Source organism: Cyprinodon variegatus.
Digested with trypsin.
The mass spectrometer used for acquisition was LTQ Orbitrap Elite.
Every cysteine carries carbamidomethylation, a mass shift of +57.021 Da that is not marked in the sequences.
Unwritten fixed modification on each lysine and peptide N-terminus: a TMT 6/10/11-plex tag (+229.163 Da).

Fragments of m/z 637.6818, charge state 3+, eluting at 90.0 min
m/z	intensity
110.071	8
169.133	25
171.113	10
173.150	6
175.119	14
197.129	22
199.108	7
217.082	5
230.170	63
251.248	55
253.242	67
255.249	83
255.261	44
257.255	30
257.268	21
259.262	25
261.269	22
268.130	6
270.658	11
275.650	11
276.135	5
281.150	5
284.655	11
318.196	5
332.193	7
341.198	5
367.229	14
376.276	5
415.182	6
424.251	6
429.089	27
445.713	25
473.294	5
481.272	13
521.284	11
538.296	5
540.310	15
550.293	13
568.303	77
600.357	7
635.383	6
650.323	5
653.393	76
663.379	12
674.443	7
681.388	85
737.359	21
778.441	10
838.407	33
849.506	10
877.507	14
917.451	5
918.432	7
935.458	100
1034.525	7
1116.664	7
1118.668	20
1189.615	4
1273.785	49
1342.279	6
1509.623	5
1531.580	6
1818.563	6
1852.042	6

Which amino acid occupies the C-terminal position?
R, arginine.

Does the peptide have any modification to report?
No modifications to list.

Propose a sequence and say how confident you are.
HGGSIPVVPTSEFQAR - 99%

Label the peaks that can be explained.
  175.119 y1
  521.284 y4
  650.323 y5
  737.359 y6
  838.407 y7
  935.458 y8
  1034.525 y9
  367.229 b1
  424.251 b2
  481.272 b3
  568.303 b4
  284.655 b4++
  681.388 b5
  341.198 b5++
  778.441 b6
  877.507 b7
  917.451 y8-H2O
  918.432 y8-NH3
  550.293 b4-H2O
  275.650 b4-H2O++
  663.379 b5-H2O
  332.193 b5-H2O++
  540.310 a4
  653.393 a5
  415.182 internal-PTSE
  110.071 imm. H
  230.170 tag ion

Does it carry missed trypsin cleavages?
Zero.